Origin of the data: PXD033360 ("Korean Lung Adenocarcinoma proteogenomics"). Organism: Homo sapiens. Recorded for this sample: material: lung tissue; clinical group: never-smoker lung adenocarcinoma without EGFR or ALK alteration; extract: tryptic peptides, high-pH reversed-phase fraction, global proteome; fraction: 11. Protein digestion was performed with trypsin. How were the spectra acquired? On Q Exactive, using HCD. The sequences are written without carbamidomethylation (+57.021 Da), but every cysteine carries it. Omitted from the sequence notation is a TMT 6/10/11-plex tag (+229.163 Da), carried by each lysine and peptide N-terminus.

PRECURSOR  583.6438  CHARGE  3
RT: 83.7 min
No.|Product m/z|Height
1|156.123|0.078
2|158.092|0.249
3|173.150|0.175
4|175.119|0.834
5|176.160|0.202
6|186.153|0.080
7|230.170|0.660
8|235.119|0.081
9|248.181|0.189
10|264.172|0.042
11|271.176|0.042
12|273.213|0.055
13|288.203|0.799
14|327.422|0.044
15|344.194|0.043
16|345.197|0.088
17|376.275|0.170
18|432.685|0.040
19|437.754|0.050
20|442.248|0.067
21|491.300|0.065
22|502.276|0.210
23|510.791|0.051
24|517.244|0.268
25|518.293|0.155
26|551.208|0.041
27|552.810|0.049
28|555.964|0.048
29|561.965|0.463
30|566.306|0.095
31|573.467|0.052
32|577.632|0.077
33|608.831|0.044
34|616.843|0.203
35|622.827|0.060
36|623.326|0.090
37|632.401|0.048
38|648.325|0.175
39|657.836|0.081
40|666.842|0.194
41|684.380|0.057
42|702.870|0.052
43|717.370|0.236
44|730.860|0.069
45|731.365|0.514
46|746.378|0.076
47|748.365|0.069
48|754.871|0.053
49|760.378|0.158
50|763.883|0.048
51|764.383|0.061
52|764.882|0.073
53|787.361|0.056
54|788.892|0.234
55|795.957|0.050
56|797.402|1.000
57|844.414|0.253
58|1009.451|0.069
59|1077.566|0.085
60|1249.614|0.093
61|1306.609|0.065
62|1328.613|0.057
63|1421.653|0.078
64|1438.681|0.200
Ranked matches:
- DGDKEQNSELR (very high, 99%)
Mods: only the fixed ones | Calculated mass: 1747.9106 Da | Matched intensity: 44% | Bonds covered: 9 of 10 | Source protein: Periplakin (PPL, O60437) | Residues: 185-195
Assigned peaks: y1 = 175.119 | y2 = 288.203 | y6 = 746.378 | y8++ = 616.843 | y10++ = 702.870 | b1 = 345.197 | b3 = 517.244 | b4++ = 437.754 | b5++ = 502.276 | b6++ = 566.306 | b7++ = 623.326 | b8++ = 666.842 | b9++ = 731.365 | y1-NH3 = 158.092 | y2-NH3 = 271.176 | b8-H2O++ = 657.836 | cleaved tag = 230.170